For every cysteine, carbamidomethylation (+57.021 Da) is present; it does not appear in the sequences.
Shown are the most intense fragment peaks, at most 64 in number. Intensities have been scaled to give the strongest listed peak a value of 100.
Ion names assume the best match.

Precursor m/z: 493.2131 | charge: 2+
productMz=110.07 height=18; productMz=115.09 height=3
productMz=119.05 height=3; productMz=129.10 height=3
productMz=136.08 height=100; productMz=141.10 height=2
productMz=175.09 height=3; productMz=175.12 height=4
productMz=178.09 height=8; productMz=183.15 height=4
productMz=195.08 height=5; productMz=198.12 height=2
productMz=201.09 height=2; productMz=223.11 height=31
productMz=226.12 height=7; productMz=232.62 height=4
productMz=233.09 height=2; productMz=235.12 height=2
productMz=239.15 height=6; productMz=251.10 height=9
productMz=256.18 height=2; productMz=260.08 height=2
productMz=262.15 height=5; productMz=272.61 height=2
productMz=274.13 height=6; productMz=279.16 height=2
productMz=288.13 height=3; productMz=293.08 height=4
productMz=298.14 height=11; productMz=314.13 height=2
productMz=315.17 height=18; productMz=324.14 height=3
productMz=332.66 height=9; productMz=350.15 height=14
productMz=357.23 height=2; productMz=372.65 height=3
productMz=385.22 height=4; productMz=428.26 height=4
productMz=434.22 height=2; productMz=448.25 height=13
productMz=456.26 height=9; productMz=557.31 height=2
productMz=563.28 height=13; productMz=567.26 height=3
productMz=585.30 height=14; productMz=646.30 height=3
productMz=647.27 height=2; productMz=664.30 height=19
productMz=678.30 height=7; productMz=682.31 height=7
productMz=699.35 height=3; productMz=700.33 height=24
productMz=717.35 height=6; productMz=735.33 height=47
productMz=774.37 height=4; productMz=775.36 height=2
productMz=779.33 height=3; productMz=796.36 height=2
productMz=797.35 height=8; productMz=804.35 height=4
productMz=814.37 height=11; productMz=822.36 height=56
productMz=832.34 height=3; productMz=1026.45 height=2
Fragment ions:
175.12,y1
262.15,y2
448.25,y4
563.28,y5
678.30,y6
735.33,y7
822.36,y8
251.10,b2
804.35,y8-H2O
233.09,b2-H2O
223.11,a2
136.08,immonium Y
Putative IDs:
  YSGDN(+0.98)SVSR: confident
PTMs: deamidation on N5
Elemental formula: C39H60N12O18
Monoisotopic mass: 984.4149 Da
Precursor error: -3.3 ppm
Cleavages seen: 7 of 8
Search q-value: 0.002
Source protein: Uncharacterized protein (RvY_01315-1, A0A1D1UFW2)
Position in protein: 54-62
Taxon: Ramazzottius varieornatus
Neutral mass: 984.412 Da

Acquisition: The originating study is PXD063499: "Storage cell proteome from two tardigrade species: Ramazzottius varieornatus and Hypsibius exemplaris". Organisms in this study: Ramazzottius varieornatus and Hypsibius exemplaris. Recorded for this sample: material: storage cells; treatment: starved 48 h. Enzyme: trypsin. Mass spectrometer: Orbitrap Exploris 480. Fragmentation method: HCD.